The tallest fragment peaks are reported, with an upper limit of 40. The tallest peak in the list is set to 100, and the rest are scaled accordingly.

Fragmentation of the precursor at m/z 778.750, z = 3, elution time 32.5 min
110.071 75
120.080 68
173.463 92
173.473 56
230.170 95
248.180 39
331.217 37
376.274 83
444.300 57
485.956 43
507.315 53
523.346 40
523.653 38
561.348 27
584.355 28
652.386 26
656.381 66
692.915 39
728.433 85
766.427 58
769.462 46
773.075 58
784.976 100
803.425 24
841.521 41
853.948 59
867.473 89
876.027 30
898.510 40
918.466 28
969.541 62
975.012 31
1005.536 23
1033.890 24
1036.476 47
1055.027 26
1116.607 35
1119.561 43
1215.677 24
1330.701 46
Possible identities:
1) [TMT6plex]-TIPDLEAFVDHTNEFK[TMT6plex]: 99%
Chemical formula: C101[13C]8H166N22[15N]2O32; Monoisotopic mass: 2333.2309 Da; Bond coverage: 14 of 15; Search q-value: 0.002; Protein match: Amidohydrolase-related domain-containing protein (CTHT_0019320, G0S318); Protein positions: 380-395; Observed mass: 2333.228 Da; Termini: one end was not made by the enzyme
Fragment assignments: 230.170 whole tag, 867.473 y5, 376.274 y1, 110.071 imm H, 120.080 imm F, 656.381 b4, 969.541 b7, 773.075 parent-17^3, 766.427 y4, 444.300 b2, 769.462 b5, 1330.701 b10, 1119.561 y7, 898.510 b6, 523.346 y2, 331.217 b1, 1116.607 b8, 652.386 y3, 1215.677 b9

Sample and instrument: The sample derives from Thermochaetoides thermophila. The sample was digested using trypsin. Instrument used: Q Exactive Plus. Fragmentation used: HCD.